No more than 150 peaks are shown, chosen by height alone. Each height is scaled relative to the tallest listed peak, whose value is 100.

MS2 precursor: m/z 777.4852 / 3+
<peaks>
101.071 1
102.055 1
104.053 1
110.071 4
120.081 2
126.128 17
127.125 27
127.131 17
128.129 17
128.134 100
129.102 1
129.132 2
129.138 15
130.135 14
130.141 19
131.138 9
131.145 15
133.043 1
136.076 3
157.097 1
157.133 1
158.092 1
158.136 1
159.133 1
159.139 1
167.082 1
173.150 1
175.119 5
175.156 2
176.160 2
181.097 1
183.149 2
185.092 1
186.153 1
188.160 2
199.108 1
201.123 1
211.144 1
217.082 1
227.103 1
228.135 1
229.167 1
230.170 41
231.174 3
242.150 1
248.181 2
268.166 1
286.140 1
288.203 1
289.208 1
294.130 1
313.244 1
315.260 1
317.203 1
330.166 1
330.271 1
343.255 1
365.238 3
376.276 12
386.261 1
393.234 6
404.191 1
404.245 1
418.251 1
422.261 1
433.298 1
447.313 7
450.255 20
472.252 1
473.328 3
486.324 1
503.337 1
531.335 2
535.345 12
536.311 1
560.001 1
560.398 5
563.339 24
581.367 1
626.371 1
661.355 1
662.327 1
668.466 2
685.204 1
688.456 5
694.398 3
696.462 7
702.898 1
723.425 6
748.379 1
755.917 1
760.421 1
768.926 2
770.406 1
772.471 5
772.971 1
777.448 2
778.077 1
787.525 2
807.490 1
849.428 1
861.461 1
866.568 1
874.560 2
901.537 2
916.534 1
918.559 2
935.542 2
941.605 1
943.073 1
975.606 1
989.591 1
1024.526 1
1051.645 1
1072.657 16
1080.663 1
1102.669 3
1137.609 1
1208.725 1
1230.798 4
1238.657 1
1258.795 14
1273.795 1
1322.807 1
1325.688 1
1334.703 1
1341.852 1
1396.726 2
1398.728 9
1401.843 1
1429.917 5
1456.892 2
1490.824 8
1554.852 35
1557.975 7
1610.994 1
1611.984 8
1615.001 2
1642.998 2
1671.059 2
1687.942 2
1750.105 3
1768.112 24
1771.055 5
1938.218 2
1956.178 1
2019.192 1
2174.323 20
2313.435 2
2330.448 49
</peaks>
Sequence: [TMT6plex]-YGIPIGAK[TMT6plex]PTSVQLAK[TMT6plex]
Probability correct: 99%
Modified residues: a TMT 6/10/11-plex tag on the N-terminus, a TMT 6/10/11-plex tag on K8 and a TMT 6/10/11-plex tag on K16
Theoretical neutral mass: 2329.4342 Da
Precursor mass error: -0.2 ppm
Intensity explained: 75%
Bond coverage: 14 of 15
Observed mass: 2329.434 Da
Ion assignments: 101.07 imm Q, 126.13 reporter ion, 127.13 reporter ion, 127.13 reporter ion, 128.13 reporter ion, 128.13 reporter ion, 129.13 reporter ion, 129.14 reporter ion, 130.14 reporter ion, 130.14 reporter ion, 131.14 reporter ion, 131.15 reporter ion, 136.08 imm Y, 181.10 internal PT-H2O, 183.15 internal IP-CO, 199.11 internal PT, 211.14 internal IP, 228.14 internal VQ, 230.17 cleaved tag, 231.17 cleaved tag isotope, 242.15 internal QL, 268.17 internal GIP, 286.14 internal PTS, 365.24 a1, 376.28 y1, 393.23 b1, 422.26 a2, 447.31 y2, 450.26 b2, 486.32 internal GAK[TMT6plex], 535.35 a3, 560.40 y3, 563.34 b3, 688.46 y4, 696.46 internal PIGAK[TMT6plex], 772.47 b11++, 772.97 b11++ isotope, 787.53 y5, 874.56 y6, 901.54 b7, 975.61 y7, 1072.66 y8, 1230.80 a8, 1258.80 b8, 1429.92 y9, 1456.89 b10, 1557.98 y11, 1615.00 a12, 1643.00 b12, 1671.06 y12, 1750.11 y13-H2O, 1768.11 y13, 1771.06 b13, 1938.22 y15, 2330.45 precursor

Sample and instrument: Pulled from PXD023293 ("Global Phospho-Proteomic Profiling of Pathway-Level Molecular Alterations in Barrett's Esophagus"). The analysed material came from Homo sapiens. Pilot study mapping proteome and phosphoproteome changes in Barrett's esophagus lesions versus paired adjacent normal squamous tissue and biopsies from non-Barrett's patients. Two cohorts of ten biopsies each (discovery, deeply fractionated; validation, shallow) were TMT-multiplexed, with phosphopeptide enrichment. Sample conditions: material: esophageal biopsy; multiplexed: Barrett's esophagus, paired adjacent normal and non-Barrett's control biopsies. Peptides were produced with trypsin as the protease. Which instrument? Q Exactive HF-X. Fragment m/z values are singly charged equivalents where a charge could be assigned, and as recorded otherwise.